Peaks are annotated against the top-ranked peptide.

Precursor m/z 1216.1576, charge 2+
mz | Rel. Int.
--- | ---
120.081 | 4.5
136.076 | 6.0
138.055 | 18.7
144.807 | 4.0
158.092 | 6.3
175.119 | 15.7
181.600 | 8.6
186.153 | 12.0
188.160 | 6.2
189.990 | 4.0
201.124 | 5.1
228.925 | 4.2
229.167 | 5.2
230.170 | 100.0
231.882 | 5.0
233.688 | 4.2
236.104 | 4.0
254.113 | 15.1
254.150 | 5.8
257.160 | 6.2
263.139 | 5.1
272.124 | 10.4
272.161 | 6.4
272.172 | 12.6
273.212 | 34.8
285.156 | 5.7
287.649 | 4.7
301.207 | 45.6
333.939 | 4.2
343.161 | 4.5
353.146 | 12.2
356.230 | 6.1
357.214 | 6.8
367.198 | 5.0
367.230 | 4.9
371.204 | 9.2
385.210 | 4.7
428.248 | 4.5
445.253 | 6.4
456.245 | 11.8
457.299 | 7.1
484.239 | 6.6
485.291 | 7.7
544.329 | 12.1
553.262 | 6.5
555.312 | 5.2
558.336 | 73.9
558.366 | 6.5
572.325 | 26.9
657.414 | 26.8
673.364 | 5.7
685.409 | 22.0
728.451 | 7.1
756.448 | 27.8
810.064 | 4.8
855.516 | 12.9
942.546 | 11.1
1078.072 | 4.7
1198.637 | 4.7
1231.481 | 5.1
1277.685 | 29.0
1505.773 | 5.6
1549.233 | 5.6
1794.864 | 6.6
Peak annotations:
m/z 175.119: y1 +R
m/z 445.253: y4 +GNV
m/z 558.336: y5 +L
m/z 673.364: y6 +D
m/z 1277.685: y12
m/z 301.207: b1 +(tmt)-A
m/z 485.291: b3 +PS
m/z 572.325: b4 +S
m/z 685.409: b5 +L
m/z 756.448: b6 +A
m/z 855.516: b7 +V
m/z 942.546: b8 +S
m/z 158.092: y1-17
m/z 257.160: y2-17
m/z 371.204: y3-17
m/z 273.212: a1
m/z 457.299: a3
m/z 544.329: a4
m/z 657.414: a5
m/z 728.451: a6
m/z 201.124: internal SL
m/z 254.113: internal PSS-18
m/z 254.150: internal SLA-18
m/z 263.139: internal YV
m/z 272.124: internal PSS
m/z 272.161: internal SLA
m/z 285.156: internal LGN
m/z 385.210: internal PSSL
m/z 456.245: internal PSSLA
m/z 484.239: internal PDGTL
m/z 555.312: internal PSSLAV
m/z 136.076: immonium Y
m/z 230.170: tag ion
Leading candidate: (tmt)-APSSLAVSPDGTLYVADLGNVR
Probability correct: 99%
Molecular formula: C104[13C]4H176N27[15N]O35
Precursor mass error: +2.0 ppm
Share of listed intensity explained: 75%
Bonds covered: 12 of 21
Protein: Teneurin transmembrane protein 1 (Tenm1, A0ABK0LR19)
Protein positions: 1532-1553
Organism: Rattus norvegicus
Neutral mass: 2430.301 Da

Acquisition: Sample source (organism): Rattus norvegicus. The sample: material: whole brain. The protease here was trypsin. Fragment spectra were generated by HCD and measured on Orbitrap Fusion.